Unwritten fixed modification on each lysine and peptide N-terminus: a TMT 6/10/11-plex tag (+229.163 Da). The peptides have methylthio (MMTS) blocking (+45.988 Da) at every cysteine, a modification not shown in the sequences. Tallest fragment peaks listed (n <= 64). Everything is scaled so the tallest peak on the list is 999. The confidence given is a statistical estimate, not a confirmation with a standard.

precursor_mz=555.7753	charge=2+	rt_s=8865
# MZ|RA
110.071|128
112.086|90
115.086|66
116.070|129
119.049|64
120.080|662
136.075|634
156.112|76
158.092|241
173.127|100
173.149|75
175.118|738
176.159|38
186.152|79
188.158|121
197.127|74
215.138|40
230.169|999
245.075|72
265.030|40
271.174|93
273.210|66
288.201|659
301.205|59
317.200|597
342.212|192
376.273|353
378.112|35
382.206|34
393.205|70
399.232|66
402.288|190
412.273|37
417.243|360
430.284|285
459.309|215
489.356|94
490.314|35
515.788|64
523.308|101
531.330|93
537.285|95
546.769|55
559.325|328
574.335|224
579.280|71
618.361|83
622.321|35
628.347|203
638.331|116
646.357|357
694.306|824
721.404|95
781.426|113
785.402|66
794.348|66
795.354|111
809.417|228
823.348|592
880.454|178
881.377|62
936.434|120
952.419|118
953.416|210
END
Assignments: 175.118: y1 +R, 288.201: y2 +L, 417.243: y3 +E, 794.348: y6 +LCD, 317.200: b1 +S, 430.284: b2 +L, 579.280: b3 +C, 694.306: b4 +D, 823.348: b5 +E, 936.434: b6 +L, 158.092: y1-NH3, 271.174: y2-NH3, 399.232: y3-H2O, 412.273: b2-H2O, 402.288: a2, 795.354: a5, 546.769: p-H2O(2+), 378.112: internal-LCD, 112.086: imm R-NH3, 230.169: cleaved tag
Top hit: SLCDELR - 99%
Mods: only the fixed ones
Error: -4.6 ppm
Matched intensity: 50%
Bond coverage: 6 of 6
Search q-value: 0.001
Observed mass: 1109.536 Da
Stretches of unproven order: none

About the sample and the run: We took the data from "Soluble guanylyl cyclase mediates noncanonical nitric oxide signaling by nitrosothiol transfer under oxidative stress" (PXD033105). Species in the dataset: Mus musculus and Rattus norvegicus. Digestion of the proteins employed trypsin. The experiment used Q Exactive HF as its mass spectrometer.